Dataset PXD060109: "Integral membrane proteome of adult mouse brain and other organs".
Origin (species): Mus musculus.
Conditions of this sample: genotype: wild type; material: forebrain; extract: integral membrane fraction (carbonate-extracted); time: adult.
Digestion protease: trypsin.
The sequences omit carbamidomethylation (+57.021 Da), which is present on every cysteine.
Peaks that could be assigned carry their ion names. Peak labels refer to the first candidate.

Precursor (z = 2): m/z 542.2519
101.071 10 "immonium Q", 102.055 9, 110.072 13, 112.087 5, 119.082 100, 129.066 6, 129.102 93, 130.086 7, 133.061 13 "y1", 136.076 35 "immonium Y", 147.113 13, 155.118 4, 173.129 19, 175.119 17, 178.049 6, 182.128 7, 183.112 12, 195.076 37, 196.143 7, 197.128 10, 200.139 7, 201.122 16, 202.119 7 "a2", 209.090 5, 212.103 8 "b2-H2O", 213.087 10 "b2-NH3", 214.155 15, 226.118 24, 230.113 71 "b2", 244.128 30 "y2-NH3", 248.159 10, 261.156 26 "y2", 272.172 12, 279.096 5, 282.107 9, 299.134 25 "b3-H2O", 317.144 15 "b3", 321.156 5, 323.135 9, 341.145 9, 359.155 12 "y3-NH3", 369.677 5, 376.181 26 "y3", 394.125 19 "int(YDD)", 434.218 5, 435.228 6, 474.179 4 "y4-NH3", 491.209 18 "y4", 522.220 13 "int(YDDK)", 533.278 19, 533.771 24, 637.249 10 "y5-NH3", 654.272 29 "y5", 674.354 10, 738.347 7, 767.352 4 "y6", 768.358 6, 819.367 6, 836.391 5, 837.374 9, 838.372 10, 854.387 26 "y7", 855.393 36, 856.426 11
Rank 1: TQSIYDDKN - 0.99
Formula: C45H70N12O19
Theoretical neutral mass: 1082.4880 Da
Precursor mass error: +1.1 ppm
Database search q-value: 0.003
Specificity: one end was not made by the enzyme